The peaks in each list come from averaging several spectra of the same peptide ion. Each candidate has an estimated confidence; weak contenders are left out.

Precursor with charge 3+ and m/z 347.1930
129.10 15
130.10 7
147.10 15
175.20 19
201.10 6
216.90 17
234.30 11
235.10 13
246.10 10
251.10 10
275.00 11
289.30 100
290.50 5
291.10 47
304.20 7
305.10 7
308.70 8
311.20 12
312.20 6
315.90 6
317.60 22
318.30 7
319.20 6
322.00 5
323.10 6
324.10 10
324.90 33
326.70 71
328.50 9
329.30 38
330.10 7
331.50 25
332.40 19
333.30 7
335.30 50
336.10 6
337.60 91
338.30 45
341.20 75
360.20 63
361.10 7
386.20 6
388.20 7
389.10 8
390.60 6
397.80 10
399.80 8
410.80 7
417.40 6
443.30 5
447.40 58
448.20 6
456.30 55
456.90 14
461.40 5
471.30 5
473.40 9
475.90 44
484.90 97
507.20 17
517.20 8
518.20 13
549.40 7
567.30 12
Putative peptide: AGIHTSLNAR, 99%
Mods: none; Calculated mass: 1038.5570 Da; Bonds covered: 8 of 9; Protein's organism: Schizosaccharomyces pombe; Residues whose order the peaks leave open: T5-S6
Ions assigned:
| m/z | ion |
|---|---|
| 129.10 | b2 |
| 175.20 | y1 |
| 246.10 | y2 |
| 331.50 | y6^2 |
| 360.20 | y3 |
| 361.10 | y3 isotope |
| 397.80 | b8^2 |
| 399.80 | y7^2 |
| 456.30 | y8^2 |
| 473.40 | y4 |
| 484.90 | y9^2 |
| 567.30 | b6 |

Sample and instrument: Sample source (organism): Schizosaccharomyces pombe. Tandem mass spectra were obtained by CID. Fragment tolerance: 0.5 m/z.